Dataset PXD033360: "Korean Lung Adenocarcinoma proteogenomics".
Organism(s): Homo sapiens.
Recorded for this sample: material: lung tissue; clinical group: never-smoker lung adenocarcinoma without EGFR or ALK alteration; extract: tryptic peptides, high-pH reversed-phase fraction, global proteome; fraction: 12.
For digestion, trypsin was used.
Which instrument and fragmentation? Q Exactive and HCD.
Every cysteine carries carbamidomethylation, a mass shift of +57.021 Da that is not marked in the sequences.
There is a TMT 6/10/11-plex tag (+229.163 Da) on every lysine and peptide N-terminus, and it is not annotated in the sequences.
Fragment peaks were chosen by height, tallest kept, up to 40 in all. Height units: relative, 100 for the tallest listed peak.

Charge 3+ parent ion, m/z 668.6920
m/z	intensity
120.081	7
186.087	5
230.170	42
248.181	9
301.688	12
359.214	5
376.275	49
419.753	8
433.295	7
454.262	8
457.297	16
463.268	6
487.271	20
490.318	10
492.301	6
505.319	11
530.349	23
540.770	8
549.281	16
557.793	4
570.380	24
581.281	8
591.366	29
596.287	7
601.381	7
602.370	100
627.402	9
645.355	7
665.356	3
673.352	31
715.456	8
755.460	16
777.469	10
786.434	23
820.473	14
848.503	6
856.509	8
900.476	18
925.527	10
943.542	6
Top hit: EQWLNNM[Oxidation]QIPEK (confidence 99%)
PTMs: oxidation on M7
Molecular formula: C83[13C]8H144N20[15N]2O26S
Backbone bonds with an ion: 9 of 11
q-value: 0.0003
Source protein: Spectrin beta chain, non-erythrocytic 1 (SPTBN1, Q01082)
Location: 869-880
Species: Homo sapiens
Peak annotations: 230.170 (whole tag), 301.688 (y3 2+), 359.214 (b1), 376.275 (y1), 487.271 (b2), 505.319 (y2), 602.370 (y3), 645.355 (a3), 673.352 (b3), 715.456 (y4), 786.434 (b4), 900.476 (b5)
Probably mixed in: GVAIGQTSLTASVTNK, 3+, precursor 669.06. Ions: 457.297 (b3), 490.318 (y2), 570.380 (b4), 591.366 (y3), 627.402 (b5), 755.460 (b6), 777.469 (y5), 848.503 (y6), 856.509 (b7), 943.542 (b8)